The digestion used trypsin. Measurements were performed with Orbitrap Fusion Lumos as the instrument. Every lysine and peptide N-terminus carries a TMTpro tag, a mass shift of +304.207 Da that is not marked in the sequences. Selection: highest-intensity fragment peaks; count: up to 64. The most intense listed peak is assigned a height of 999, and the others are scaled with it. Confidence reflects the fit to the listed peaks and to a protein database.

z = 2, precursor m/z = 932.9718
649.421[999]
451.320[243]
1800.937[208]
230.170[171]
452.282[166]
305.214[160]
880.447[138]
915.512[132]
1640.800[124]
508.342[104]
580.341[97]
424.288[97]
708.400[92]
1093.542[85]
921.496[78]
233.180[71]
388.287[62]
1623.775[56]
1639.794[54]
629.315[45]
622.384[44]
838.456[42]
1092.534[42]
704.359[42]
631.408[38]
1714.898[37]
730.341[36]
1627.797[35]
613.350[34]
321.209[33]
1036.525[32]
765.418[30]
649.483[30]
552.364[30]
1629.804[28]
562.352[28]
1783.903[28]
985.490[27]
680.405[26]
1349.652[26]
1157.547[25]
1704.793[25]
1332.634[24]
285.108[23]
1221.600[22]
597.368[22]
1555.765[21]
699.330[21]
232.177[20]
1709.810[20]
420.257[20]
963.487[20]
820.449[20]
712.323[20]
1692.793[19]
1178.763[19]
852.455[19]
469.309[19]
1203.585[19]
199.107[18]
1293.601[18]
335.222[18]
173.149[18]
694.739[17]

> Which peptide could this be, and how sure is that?
FQQGDM(ox)ESNGK
Confidence: 99%

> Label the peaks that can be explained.
451.320 is y1+; 508.342 is y2+; 622.384 is y3+; 838.456 is y5+; 985.490 is y6+; 1157.547 is y8+; 452.282 is b1+; 580.341 is b2+; 708.400 is b3+; 765.418 is b4+; 880.447 is b5+; 820.449 is y5-H2O+; 921.496 is y6-CH4SO+; 1036.525 is y7-CH4SO+; 1093.542 is y8-CH4SO+; 1221.600 is y9-CH4SO+; 1349.652 is y10-CH4SO+; 963.487 is b6-CH4SO+; 1092.534 is b7-CH4SO+; 1293.601 is b9-CH4SO+; 424.288 is a1+; 680.405 is a3+; 852.455 is a5+; 305.214 is intact tag

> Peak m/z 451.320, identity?
Peak at m/z 451.320, assigned y1+: the last residue (K), charge 1+.

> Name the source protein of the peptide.
Glucose-6-phosphate isomerase (Gpi, P06745), residues 352 to 362.

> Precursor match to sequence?
Referenced to the computed m/z of 932.9714, the error is +0.4 ppm.